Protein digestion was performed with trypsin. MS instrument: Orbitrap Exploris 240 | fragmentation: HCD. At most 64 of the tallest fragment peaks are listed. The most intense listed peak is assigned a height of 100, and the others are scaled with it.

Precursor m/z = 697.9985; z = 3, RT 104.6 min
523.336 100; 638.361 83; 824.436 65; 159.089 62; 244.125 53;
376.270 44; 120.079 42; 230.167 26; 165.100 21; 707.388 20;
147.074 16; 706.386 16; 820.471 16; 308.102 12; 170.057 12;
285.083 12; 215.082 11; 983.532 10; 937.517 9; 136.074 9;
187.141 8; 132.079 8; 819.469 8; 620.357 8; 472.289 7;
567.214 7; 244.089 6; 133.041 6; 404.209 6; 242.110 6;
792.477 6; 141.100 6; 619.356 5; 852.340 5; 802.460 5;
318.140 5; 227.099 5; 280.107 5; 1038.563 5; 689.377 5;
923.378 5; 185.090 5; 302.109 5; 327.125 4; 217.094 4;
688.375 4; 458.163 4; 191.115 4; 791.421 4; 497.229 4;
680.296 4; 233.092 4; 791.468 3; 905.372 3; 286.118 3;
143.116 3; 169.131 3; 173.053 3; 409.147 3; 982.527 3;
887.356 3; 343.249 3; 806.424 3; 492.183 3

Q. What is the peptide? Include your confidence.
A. FC(cam)TTGIDGAMTIWDFK(tmt) (0.99)

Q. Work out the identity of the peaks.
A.
* 120.079 = F immonium
* 133.041 = C(cam) immonium
* 159.089 = W immonium
* 173.053 = int(DG)
* 215.082 = int(MT-H2O)
* 230.167 = cleaved tag
* 233.092 = int(MT)
* 244.089 = int(DGA)
* 280.107 = a2
* 302.109 = int(WD)
* 308.102 = b2
* 376.270 = y1
* 404.209 = y4-NH3++
* 409.147 = b3
* 492.183 = b4-H2O
* 523.336 = y2
* 567.214 = b5
* 638.361 = y3
* 680.296 = b6
* 806.424 = y4-H2O
* 824.436 = y4
* 852.340 = b8
* 905.372 = b9-H2O
* 923.378 = b9
* 937.517 = y5
* 1038.563 = y6

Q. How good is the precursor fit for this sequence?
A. We calculate m/z 698.0076, so the error is -13.0 ppm.

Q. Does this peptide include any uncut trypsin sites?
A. None were missed.

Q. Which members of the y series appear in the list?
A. y1, y2, y3, y4, y5 and y6.